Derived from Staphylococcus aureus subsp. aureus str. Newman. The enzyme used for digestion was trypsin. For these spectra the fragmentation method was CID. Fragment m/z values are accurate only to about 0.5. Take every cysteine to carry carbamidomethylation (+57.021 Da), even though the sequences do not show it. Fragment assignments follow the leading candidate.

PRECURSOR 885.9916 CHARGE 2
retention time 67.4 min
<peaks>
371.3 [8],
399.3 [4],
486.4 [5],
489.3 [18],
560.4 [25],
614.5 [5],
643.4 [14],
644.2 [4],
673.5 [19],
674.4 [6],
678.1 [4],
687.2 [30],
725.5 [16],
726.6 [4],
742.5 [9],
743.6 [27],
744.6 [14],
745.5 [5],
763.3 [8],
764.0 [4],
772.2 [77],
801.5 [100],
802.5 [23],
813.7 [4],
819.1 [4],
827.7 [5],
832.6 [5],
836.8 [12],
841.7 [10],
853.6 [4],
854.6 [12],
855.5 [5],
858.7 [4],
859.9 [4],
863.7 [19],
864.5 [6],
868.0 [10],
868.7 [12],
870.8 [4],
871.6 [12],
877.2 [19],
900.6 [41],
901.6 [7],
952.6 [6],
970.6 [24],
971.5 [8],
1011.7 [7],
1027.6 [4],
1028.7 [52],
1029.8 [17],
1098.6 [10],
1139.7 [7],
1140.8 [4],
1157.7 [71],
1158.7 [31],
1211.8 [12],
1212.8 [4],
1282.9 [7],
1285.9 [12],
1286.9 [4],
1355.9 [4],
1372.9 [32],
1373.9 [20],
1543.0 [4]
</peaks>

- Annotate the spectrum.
  y4 = 489.3, y5 +A = 560.4, y6 +L = 673.5, y7 +A = 744.6, y8 +G = 801.5, y9 +V = 900.6, y10 +Q = 1028.7, y11 +E = 1157.7, y12 +K = 1285.9, y12++ = 643.4, y13 +S = 1372.9, y13++ = 687.2, y15 +GI = 1543.0, y15++ = 772.2, y16++ +E = 836.8, b4 = 399.3, b5 +S = 486.4, b6 +K = 614.5, b7 +E = 743.6, b8 +Q = 871.6, b9 +V = 970.6, b10 +G = 1027.6, b11 +A = 1098.6, b12 +L = 1211.8, b13 +A = 1282.9, b15++ +SN = 742.5, y10-NH3 = 1011.7, y11-H2O = 1139.7, y13-NH3 = 1355.9, y16-H2O++ = 827.7, b7-H2O = 725.5, b8-H2O = 853.6, b8-NH3 = 854.6, b9-H2O = 952.6, a4 = 371.3, precursor-H2O++ = 877.2, y6 isotope = 674.4, y7 isotope = 745.5, y8 isotope = 802.5, b8-NH3 isotope = 855.5, y9 isotope = 901.6, b9 isotope = 971.5, y10 isotope = 1029.8, y11 isotope = 1158.7, b12 isotope = 1212.8, y12 isotope = 1286.9, y13 isotope = 1373.9

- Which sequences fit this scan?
  VEGISKEQVGALASNIR
Confidence: confident, 99%

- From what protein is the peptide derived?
  Large ribosomal subunit protein uL6 (rplF, A6QJ77), residues 133 to 149.

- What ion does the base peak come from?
  The identity of the m/z 801.5 peak is y8: the last 8 residues (GALASNIR), charge 1+.

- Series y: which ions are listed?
  y4, y5, y6, y7, y8, y9, y10, y11, y12, y13, y15 and y16.